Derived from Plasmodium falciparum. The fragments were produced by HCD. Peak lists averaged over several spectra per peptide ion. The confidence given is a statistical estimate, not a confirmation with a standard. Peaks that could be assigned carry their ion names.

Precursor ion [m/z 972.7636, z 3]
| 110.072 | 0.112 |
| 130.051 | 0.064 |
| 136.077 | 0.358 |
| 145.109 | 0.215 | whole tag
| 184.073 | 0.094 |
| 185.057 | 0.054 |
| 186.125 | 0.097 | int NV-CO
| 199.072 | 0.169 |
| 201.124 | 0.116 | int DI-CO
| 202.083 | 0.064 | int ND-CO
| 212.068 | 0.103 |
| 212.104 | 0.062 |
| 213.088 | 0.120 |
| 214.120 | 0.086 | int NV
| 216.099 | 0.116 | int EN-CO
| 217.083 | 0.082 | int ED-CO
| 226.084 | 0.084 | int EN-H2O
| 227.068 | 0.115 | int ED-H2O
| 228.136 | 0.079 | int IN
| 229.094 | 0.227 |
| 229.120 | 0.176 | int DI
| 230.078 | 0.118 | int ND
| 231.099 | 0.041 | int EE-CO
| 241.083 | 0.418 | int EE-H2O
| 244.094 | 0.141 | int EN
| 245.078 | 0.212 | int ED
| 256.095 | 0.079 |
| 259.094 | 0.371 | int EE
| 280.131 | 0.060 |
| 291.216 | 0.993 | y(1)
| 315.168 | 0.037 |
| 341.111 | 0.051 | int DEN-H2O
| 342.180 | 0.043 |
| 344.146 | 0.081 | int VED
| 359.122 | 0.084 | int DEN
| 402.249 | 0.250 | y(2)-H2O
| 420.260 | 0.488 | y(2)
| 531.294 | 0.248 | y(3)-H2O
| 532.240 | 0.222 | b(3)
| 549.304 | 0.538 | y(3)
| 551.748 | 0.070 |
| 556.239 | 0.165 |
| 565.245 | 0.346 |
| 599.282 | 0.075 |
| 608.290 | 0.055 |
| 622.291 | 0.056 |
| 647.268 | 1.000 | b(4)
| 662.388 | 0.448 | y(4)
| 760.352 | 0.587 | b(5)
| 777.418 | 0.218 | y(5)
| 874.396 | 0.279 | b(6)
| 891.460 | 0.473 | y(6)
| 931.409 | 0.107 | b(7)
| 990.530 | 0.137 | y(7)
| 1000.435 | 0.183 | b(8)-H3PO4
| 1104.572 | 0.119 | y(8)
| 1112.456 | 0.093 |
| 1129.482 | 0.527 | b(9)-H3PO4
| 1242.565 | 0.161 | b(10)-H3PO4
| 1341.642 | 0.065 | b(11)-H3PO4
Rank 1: [iTRAQ4plex]-EEEDINGS[Phospho]EIVEDENVNDIEEK[iTRAQ4plex]
Reliability: 99%
Calculated monoisotopic mass: 2915.2689 Da
Cleavages seen: 13 of 21
Stretches of unproven order: E1-E3, S8-E14